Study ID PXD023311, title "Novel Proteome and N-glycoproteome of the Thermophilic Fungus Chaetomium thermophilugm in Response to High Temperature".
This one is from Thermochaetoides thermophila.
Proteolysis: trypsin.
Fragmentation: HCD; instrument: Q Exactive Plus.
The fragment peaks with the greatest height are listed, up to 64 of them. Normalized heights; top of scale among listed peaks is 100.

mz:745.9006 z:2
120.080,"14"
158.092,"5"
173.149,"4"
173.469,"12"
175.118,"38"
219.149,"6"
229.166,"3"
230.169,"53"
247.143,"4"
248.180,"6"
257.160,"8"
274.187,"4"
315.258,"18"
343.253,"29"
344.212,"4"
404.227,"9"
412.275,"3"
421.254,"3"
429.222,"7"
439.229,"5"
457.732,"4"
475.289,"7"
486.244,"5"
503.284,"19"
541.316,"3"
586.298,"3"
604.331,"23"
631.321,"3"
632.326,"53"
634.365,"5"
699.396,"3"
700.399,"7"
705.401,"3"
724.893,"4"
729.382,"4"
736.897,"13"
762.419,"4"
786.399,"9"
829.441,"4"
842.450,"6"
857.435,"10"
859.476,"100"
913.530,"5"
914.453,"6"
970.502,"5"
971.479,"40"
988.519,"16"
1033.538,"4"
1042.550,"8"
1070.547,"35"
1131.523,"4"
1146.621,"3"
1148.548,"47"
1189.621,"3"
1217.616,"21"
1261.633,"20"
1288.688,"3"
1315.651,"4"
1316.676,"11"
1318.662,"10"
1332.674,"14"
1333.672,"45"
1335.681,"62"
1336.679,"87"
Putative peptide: (+229.16)-LC(+57.02)EPGAGGVFVR
Posterior probability: 0.99
Modified residues: a TMT 6/10/11-plex tag on the N-terminus and carbamidomethylation on C2
Formula: C63[13C]4H108N17[15N]O18S
Mass error: -3.2 ppm
Matched intensity: 67%
Backbone bonds with an ion: 11 of 11
Order not fixed by the main ion series: none
Peak annotations: y1+ at 175.118, y2+ at 274.187, y3+ at 421.254, y6+ at 634.365, y7+ at 705.401, y8+ at 762.419, y9+ at 859.476, y10+ at 988.519, y11+ at 1148.548, b1+ at 343.253, b2+ at 503.284, b3+ at 632.326, b4+ at 729.382, b5+ at 786.399, b6+ at 857.435, b7+ at 914.453, b8+ at 971.479, b9+ at 1070.547, b10+ at 1217.616, b11+ at 1316.676, y1-NH3+ at 158.092, y2-NH3+ at 257.160, y3-NH3+ at 404.227, y9-NH3+ at 842.450, y10-H2O+ at 970.502, y11-NH3+ at 1131.523, a1+ at 315.258, a2+ at 475.289, a3+ at 604.331, a6+ at 829.441, a9+ at 1042.550, a10+ at 1189.621, a11+ at 1288.688, p-H2O++ at 736.897, internal-VF-CO at 219.149, internal-VF at 247.143, internal-PGAGGV at 439.229, imm F at 120.080, intact tag at 230.169